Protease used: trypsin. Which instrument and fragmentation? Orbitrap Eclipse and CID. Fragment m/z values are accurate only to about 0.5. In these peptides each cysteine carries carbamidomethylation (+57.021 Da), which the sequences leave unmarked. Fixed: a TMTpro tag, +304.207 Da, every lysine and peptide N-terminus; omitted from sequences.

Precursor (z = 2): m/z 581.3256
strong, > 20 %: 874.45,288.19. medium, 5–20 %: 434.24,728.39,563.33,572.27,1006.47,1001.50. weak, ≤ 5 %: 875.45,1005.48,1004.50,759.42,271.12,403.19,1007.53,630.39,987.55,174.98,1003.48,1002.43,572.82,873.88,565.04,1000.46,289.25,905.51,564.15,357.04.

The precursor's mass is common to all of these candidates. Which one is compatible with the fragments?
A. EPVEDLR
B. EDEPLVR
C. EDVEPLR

The answer is A. b and y ion matches: 9 for A, 4 for B and 6 for C.

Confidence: high
Ion assignments:
  174.98 y1
  288.19 y2
  403.19 y3
  728.39 y6
  434.24 b1
  630.39 b3
  759.42 b4
  874.45 b5
  987.55 b6
  271.12 y2-NH3
  572.27 prec-H2O^2+
  875.45 b5 isotope